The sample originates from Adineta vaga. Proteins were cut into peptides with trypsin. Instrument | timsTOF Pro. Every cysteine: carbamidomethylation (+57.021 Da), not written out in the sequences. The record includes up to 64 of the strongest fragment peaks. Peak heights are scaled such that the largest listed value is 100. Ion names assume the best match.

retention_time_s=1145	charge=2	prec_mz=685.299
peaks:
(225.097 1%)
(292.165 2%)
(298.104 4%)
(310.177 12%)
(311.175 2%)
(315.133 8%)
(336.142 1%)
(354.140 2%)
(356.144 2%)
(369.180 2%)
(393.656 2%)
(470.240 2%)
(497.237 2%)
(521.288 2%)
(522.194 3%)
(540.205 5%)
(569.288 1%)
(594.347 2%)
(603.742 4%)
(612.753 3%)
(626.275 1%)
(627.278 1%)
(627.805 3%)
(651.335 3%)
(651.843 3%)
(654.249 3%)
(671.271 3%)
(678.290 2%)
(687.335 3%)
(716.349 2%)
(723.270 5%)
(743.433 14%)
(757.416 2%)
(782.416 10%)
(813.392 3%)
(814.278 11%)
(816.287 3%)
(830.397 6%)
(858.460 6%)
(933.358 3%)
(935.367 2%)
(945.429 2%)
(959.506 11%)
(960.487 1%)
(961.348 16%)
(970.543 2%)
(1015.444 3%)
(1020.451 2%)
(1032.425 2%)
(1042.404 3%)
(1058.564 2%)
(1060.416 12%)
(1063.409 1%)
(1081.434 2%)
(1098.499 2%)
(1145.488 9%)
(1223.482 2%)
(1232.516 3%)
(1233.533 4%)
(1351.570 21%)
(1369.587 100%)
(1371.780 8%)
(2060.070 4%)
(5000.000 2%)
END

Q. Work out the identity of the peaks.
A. y2 +YK 310.18 | y5 +CFV 716.35 | y6 +N 830.40 | y7 +D 945.43 | y9 +EA 1145.49 | y10 +S 1232.52 | b2 +HS 225.10 | b3 +E 354.14 | b5 +AD 540.21 | b6 +N 654.25 | b7 +C 814.28 | b8 +F 961.35 | b9 +V 1060.42 | b10 +Y 1223.48 | y2-18 292.17 | b5-18 522.19 | b9-18 1042.40 | b10-17^2+ 603.74 | a8 933.36 | a9 1032.43 | parent 1369.59

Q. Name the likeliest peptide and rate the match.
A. HSEADNCFVYK (firm)

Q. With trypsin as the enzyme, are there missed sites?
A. Missed sites: 0.

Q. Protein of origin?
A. Replication protein A C-terminal domain-containing protein (BJG266_LOCUS30762, A0A815BNR3, Adineta steineri), residues 47 to 57; it is shared, with other genes numbering 4.

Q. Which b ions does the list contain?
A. b2, b3, b5, b6, b7, b8, b9 and b10.

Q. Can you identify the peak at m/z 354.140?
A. Assignment for m/z 354.140: b3, i.e. the first 3 residues (HSE), charge 1+.